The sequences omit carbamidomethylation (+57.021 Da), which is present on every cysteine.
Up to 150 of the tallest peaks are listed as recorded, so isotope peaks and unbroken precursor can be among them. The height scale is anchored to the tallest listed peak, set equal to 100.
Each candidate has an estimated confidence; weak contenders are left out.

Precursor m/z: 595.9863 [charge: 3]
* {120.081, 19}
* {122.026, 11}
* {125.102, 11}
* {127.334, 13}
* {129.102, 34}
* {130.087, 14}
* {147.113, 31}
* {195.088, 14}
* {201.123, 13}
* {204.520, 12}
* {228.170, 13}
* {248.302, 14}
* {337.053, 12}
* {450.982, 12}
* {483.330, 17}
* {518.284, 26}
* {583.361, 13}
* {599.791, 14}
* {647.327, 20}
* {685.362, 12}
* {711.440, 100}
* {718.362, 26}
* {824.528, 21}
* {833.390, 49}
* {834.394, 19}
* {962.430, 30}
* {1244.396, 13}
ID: KIQLLDIEDAEEIEK
Probability: 99%
Modified residues: none
Mass error: -2.1 ppm
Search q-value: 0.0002
Source protein: RNA helicase (LOC113508311, A0A7E5X1L6)
Residues: 449-463
Protein's organism: Trichoplusia ni
Measured neutral mass: 1784.937 Da
Order not fixed by the main ion series: K1-L4, L5-D6, E12-E14
Interpreted peaks:
| m/z | ion |
|---|---|
| 711.440 | b_6+ |
| 833.390 | y_7+ |
| 129.102 | y_1-H2O+ |
| 147.113 | y_1+ |
| 962.430 | y_8+ |
| 718.362 | y_6+ |
| 518.284 | y_4+ |
| 824.528 | b_7+ |
| 647.327 | y_5+ |
| 834.394 | y_7+ M+1 |
| 483.330 | b_4+ |
| 130.087 | y_1-NH3+ |

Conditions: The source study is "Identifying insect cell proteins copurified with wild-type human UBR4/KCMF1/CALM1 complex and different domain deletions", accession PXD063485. The biological source of the sample is Trichoplusia ni. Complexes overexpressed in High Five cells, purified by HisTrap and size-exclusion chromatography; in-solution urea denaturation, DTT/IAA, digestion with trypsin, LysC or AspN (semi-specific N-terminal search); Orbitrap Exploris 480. Sample conditions: strain: High Five cells; material: purified recombinant human UBR4/KCMF1/CALM1 complex with copurified insect proteins; extract: HisTrap affinity and size-exclusion purification. Digestion of the proteins employed trypsin. Setup: Orbitrap Exploris 480, HCD.